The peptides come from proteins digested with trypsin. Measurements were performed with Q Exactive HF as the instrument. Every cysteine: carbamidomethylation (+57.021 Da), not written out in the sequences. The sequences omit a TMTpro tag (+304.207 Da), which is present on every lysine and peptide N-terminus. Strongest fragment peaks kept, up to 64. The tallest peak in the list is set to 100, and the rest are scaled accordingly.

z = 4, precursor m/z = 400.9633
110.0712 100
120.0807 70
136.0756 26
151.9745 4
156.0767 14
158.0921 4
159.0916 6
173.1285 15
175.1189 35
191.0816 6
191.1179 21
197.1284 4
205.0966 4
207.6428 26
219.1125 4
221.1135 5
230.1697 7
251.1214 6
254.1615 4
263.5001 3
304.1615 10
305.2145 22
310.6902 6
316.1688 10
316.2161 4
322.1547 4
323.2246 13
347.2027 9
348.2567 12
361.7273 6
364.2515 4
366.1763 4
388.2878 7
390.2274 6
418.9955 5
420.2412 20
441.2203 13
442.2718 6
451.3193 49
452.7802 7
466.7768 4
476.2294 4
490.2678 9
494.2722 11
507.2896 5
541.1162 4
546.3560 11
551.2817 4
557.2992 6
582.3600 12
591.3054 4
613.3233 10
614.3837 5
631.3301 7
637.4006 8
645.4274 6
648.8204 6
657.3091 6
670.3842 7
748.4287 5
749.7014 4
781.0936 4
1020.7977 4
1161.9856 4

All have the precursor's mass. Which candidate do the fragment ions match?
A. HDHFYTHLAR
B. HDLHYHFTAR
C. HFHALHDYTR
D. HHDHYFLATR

Option B: HDLHYHFTAR. Matches among the b and y ions: 3 for A, 8 for B, 2 for C and 3 for D.

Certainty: 0.99
Ions assigned: 110.0712 (immonium H) | 120.0807 (immonium F) | 136.0756 (immonium Y) | 158.0921 (y1-NH3) | 175.1189 (y1) | 305.2145 (intact tag) | 316.1688 (y5++) | 347.2027 (y3) | 366.1763 (internal-DLH) | 442.2718 (b1) | 494.2722 (y4) | 557.2992 (b2) | 613.3233 (y5-H2O) | 631.3301 (y5) | 670.3842 (b3)